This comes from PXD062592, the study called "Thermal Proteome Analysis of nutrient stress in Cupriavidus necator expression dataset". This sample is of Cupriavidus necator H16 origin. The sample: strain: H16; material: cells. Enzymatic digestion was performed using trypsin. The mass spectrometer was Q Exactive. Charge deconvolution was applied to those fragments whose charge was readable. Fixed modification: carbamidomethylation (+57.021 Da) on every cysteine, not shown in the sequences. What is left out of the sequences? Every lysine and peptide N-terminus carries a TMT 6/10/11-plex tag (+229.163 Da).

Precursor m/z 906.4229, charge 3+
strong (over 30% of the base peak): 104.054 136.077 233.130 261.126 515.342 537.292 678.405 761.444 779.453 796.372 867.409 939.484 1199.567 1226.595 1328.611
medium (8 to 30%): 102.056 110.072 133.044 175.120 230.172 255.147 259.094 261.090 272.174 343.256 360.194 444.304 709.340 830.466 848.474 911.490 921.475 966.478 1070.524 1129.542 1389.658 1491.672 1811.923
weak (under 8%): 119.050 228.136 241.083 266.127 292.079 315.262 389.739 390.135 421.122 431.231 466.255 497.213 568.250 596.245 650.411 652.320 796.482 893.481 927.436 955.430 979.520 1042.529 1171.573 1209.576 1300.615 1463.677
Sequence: LTAYTCMEEYPYVASGDAGHPR, secure, 99%
Calculated mass: 2716.2464 Da; Precursor error: +0.2 ppm; Intensity explained: 91%; Cleavages seen: 20 of 21; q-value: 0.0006; Neutral mass: 2716.247 Da; Order not shown by the fragments: G19-H20
Interpreted peaks:
  175.12 y1+
  272.17 y2+
  466.26 y4+
  537.29 y5+
  652.32 y6+
  709.34 y7+
  796.37 y8+
  867.41 y9+
  966.48 y10+
  1129.54 y11+
  1226.60 y12+
  1389.66 y13+
  343.26 b1+
  444.30 b2+
  515.34 b3+
  678.41 b4+
  779.45 b5+
  939.48 b6+
  1070.52 b7+
  1199.57 b8+
  1328.61 b9+
  1491.67 b10+
  255.15 y2-NH3+
  1209.58 y12-NH3+
  761.44 b5-H2O+
  921.48 b6-H2O+
  315.26 a1+
  650.41 a4+
  911.49 a6+
  1042.53 a7+
  1171.57 a8+
  1300.62 a9+
  1463.68 a10+
  233.13 internal YP-CO
  241.08 internal EE-H2O
  259.09 internal EE
  261.09 internal ME
  261.13 internal YP
  266.13 internal AGH
  292.08 internal CM
  360.19 internal PYV
  390.14 internal MEE
  421.12 internal CME
  431.23 internal PYVA
  102.06 imm(E)
  104.05 imm(M)
  110.07 imm(H)
  133.04 imm(C(cam))
  136.08 imm(Y)
  230.17 tag ion